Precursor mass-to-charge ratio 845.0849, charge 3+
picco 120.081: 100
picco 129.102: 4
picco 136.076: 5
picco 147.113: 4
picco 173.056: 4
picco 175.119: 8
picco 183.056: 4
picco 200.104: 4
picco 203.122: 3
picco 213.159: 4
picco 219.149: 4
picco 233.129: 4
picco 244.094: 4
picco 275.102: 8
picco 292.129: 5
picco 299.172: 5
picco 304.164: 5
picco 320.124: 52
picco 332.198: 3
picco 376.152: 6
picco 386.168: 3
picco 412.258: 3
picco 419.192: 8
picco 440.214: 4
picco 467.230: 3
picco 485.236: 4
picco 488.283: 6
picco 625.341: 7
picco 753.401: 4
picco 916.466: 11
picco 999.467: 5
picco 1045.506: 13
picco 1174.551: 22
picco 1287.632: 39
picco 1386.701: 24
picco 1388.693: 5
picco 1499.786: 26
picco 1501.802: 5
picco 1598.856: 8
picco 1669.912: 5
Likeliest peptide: DGFVMGEGAAVLVLEEYQHALER [0.99]
Chemical formula: C112H173N29O36S
Calculated mass: 2532.2319 Da
Precursor error: +0.4 ppm
Explained intensity: 82%
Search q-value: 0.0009
Stretches of unproven order: D1-G2, M5-A10, A20-L21
Fragment assignments: F immonium = 120.081, Y immonium = 136.076, b2 = 173.056, y1 = 175.119, internal-GAA = 200.104, internal-VL = 213.159, internal-GEG = 244.094, a3 = 292.129, internal-GAAV = 299.172, y2 = 304.164, b3 = 320.124, b4 = 419.192, y4 = 488.283, y5 = 625.341, y6 = 753.401, y7 = 916.466, y8 = 1045.506, y9 = 1174.551, y10 = 1287.632, y11 = 1386.701, y12 = 1499.786, y13 = 1598.856

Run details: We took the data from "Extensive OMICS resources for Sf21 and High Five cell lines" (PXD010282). Species listed for the study: Spodoptera frugiperda and Trichoplusia ni. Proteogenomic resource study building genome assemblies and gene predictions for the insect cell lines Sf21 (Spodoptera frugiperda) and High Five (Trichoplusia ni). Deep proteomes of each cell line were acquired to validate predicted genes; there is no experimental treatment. Conditions of this sample: strain: Sf21; material: cells; extract: tryptic peptides, high pH reversed-phase prefractionated; method: MaxQuant Andromeda peak list, HCD FTMS. The sample was digested using trypsin. Processing: isotope clusters collapsed and converted to charge 1; other peaks left as measured.